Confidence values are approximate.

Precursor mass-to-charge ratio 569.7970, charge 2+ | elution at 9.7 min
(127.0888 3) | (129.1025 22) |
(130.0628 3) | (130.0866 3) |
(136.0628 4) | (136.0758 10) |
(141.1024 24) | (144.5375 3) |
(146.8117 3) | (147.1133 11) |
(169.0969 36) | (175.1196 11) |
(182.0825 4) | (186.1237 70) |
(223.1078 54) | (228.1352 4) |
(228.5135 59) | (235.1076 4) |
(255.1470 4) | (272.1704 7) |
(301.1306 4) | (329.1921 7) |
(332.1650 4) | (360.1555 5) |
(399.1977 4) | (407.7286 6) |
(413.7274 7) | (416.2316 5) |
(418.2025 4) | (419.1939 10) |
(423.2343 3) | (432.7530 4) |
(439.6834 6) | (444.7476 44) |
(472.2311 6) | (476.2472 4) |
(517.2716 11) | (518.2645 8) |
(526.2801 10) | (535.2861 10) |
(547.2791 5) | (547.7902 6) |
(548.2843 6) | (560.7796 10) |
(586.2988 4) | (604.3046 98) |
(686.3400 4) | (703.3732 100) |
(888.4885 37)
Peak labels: 175.1196 = y1; 272.1704 = y2; 329.1921 = y3; 517.2716 = y5; 604.3046 = y6; 703.3732 = y7; 888.4885 = y8; 444.7476 = y8^2; 526.2801 = y9^2; 535.2861 = b4; 255.1470 = y2-NH3; 399.1977 = y4-NH3; 586.2988 = y6-H2O; 686.3400 = y7-NH3; 419.1939 = b3-NH3; 518.2645 = b4-NH3; 223.1078 = a2; 136.0758 = Y immonium
Peptide: SYK[Carbamidomethyl]VSTSGPR (prob. 90%)
Modifications: carbamidomethylation on K3
Formula: C48H79N15O17
Monoisotopic mass: 1137.5778 Da
Mass error: +1.4 ppm
Cleavages seen: 8 of 9
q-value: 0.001
Protein match: Keratin, type II cytoskeletal 8 (KRT8, P05787)
Species: Homo sapiens
Residues the ladder does not order: T6-S7

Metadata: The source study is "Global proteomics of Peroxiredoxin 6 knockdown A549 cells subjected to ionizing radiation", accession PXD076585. This sample is of Homo sapiens origin. Experimental condition: strain: A549; material: cells. Digestion of the proteins employed trypsin. MS/MS on Orbitrap Exploris 480, fragmentation by HCD.